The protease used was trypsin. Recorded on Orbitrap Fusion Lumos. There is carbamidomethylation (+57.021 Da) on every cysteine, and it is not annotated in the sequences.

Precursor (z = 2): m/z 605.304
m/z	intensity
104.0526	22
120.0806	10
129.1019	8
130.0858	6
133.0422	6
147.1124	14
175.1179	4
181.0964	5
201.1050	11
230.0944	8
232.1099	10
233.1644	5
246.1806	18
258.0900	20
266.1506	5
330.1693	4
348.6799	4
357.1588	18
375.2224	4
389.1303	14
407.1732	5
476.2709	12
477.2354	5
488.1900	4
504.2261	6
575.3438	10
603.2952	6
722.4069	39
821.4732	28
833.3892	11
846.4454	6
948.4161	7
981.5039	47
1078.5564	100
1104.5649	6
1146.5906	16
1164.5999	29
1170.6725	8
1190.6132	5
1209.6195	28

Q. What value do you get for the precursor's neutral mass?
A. The expression (m/z − 1.00728) × 2 evaluates to 1208.593 Da.

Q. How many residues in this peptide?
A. 10 residues long.

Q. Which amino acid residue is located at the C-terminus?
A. The residue is lysine (K).

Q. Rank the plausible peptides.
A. MPCVFVTEVK - 0.99

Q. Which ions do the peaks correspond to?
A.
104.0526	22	imm. M
120.0806	10	imm. F
129.1019	8	y1-H2O
130.0858	6	y1-NH3
133.0422	6	imm. C(cam)
147.1124	14	y1
175.1179	4	n/a
181.0964	5	n/a
201.1050	11	a2
230.0944	8	internal-PC-CO
232.1099	10	n/a
233.1644	5	n/a
246.1806	18	y2
258.0900	20	internal-PC
266.1506	5	n/a
330.1693	4	n/a
348.6799	4	n/a
357.1588	18	internal-PCV
375.2224	4	y3
389.1303	14	b3
407.1732	5	internal-CVF
476.2709	12	y4
477.2354	5	internal-FVTE
488.1900	4	n/a
504.2261	6	internal-PCVF
575.3438	10	y5
603.2952	6	internal-PCVFV
722.4069	39	y6
821.4732	28	y7
833.3892	11	n/a
846.4454	6	n/a
948.4161	7	n/a
981.5039	47	y8
1078.5564	100	y9
1104.5649	6	n/a
1146.5906	16	n/a
1164.5999	29	n/a
1170.6725	8	n/a
1190.6132	5	n/a
1209.6195	28	n/a

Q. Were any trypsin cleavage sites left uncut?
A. None present.

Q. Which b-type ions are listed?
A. b3.